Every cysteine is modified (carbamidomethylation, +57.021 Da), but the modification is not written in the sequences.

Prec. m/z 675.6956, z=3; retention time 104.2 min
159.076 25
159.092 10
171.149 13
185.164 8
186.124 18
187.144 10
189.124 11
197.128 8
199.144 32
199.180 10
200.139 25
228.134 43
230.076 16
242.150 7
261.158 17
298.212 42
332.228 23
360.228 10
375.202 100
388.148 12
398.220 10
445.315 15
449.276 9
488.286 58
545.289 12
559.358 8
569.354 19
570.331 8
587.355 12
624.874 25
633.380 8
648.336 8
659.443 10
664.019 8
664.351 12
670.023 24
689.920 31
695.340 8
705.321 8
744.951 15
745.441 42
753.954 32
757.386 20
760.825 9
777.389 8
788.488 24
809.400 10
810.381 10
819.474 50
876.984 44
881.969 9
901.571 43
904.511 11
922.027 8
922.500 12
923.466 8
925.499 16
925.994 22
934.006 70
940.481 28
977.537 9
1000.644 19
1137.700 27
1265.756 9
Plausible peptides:
1. GTNDMQLQHVIETLIGKK (0.99)
Elemental formula: C87H149N25O28S
Monoisotopic mass: 2024.0725 Da
Error: -3.7 ppm
Explained intensity: 50%
Bonds covered: 13 of 17
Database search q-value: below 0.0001
Residues whose order the peaks leave open: G1-T2, T13-L14, G16-K18
Assigned peaks: 159.076: b2, 186.124: int GK, 230.076: int ND, 242.150: int QL, 332.228: y3, 388.148: b4, 445.315: y4, 569.354: y10^2, 624.874: y11-NH3^2, 633.380: y11^2, 659.443: y6, 670.023: p-NH3^3, 689.920: y12^2, 744.951: y13-H2O^2, 745.441: y13-NH3^2, 753.954: y13^2, 788.488: y7, 819.474: y14^2, 876.984: y15^2, 901.571: y8, 925.499: y16-NH3^2, 925.994: y16-NH3^2+i, 934.006: y16^2, 1000.644: y9, 1137.700: y10, 1265.756: y11

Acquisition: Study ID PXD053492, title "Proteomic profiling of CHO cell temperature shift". The sample was sourced from Cricetulus griseus. Sample conditions: strain: CHO-K1 (monoclonal antibody producing); material: cells; medium: SFM-II; treatment: 37 °C (no shift). Peptides were generated by digestion with trypsin. Instrument = Orbitrap Eclipse; fragmentation = HCD.